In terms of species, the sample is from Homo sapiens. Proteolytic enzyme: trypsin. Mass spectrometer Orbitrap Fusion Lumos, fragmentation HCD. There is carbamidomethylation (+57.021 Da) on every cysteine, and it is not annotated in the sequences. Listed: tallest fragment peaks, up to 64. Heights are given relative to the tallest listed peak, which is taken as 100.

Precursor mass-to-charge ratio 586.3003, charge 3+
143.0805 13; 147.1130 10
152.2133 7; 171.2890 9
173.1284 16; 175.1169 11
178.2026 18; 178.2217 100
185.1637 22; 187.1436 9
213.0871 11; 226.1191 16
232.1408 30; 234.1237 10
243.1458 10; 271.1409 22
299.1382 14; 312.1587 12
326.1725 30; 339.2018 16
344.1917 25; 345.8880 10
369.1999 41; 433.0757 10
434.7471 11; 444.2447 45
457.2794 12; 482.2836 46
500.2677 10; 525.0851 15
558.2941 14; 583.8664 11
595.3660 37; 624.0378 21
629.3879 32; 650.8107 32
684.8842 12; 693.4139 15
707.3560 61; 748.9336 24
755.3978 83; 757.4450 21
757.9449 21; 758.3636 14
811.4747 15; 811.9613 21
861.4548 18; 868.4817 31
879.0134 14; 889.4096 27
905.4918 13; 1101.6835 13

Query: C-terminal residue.
Arginine (R)

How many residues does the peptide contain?
The peptide has 14 residues.

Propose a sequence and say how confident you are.
TK(gg)LGEDMLCLLHGR, probability 0.99

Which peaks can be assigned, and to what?
175.1169: y1 | 232.1408: y2 | 344.1917: b2 | 369.1999: y3 | 434.7471: y7(2+) | 457.2794: b3 | 482.2836: y4 | 500.2677: y8(2+) | 595.3660: y5 | 650.8107: y11(2+) | 707.3560: y12(2+) | 755.3978: y6 | 758.3636: b6 | 868.4817: y7 | 889.4096: b7

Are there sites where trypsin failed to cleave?
No missed cleavages.